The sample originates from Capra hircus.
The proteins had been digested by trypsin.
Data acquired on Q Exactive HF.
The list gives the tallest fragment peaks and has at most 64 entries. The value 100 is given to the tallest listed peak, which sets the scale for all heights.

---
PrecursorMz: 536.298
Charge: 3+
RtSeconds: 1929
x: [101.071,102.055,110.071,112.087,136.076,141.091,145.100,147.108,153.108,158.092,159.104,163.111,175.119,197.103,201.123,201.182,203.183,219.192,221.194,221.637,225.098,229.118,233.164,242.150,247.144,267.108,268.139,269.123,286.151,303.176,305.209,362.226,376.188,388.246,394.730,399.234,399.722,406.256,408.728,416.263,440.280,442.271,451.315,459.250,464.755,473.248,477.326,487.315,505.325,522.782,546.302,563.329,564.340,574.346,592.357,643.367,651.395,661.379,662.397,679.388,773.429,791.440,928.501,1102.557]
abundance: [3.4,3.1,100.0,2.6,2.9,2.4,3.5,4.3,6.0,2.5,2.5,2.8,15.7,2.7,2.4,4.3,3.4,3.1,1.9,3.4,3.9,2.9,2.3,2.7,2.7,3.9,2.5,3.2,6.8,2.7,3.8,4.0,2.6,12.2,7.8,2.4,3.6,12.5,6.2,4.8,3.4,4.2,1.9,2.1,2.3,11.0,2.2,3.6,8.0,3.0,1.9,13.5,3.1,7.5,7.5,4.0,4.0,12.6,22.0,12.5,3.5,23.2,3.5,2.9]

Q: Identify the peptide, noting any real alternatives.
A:
1) (itraq8)-TVSSHEVFLQR, 99%

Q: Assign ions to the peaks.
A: 110.071 [imm H], 791.440 [y6], 662.397 [y5], 175.119 [y1], 563.329 [y4], 661.379 [b4-H2O], 406.256 [b1], 679.388 [b4], 473.248 [b6++], 505.325 [b2], 592.357 [b3], 574.346 [b3-H2O], 286.151 [y2-NH3], 408.728 [b5++], 416.263 [y3], 651.395 [a4], 267.108 [internal HE], 225.098 [internal SH], 305.209 [whole tag], 399.722 [b5-H2O++], 487.315 [b2-H2O], 773.429 [y6-H2O], 928.501 [y7], 101.071 [imm Q], 102.055 [imm E], 522.782 [b7++], 229.118 [internal EV], 1102.557 [y9], 242.150 [internal LQ], 303.176 [y2], 197.103 [internal SH-CO], 247.144 [internal VF], 376.188 [internal EVF], 112.087 [imm R-NH3], 158.092 [y1-NH3], 201.123 [internal EV-CO], 399.234 [y3-NH3], 464.755 [y7++], 477.326 [a2], 546.302 [y4-NH3]